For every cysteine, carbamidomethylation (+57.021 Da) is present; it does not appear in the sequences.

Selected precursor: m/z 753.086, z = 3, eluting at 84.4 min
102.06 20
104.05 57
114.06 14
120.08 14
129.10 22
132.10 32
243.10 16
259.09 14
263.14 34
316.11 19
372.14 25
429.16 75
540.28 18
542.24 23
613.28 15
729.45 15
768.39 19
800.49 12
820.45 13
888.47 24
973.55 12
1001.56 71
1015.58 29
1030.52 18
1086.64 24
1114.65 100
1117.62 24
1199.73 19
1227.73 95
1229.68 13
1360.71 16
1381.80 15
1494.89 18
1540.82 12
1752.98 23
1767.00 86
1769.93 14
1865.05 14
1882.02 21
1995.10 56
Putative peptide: KRVPFMELIIPGITNGVEML, 90%
Chemical formula: C103H173N25O27S2; Calculated monoisotopic mass: 2256.2374 Da; Bonds covered: 9 of 19; Protein's organism: Mus musculus; Neutral mass: 2256.236 Da; Stretches of unproven order: K1-E7, P11-G12, T14-G16, V17-E18
Explained peaks:
  1114.65 b9
  1227.73 b10
  1767.00 b16
  1001.56 b8
  104.05 Imm-M
  1995.10 b18
  263.14 y2
  132.10 y1
  888.47 b7
  1086.64 a9
  102.06 Imm-E
  1199.73 a10
  1030.52 y10
  1494.89 b13
  540.28 internal-PGITNG
  1381.80 b12
  120.08 Imm-F

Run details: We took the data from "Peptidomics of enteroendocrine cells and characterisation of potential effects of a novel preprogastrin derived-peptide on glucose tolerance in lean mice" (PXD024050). The sample analysed here came from Mus musculus. The peptides under study were measured in the absence of a protease digestion step. The data come from Q Exactive.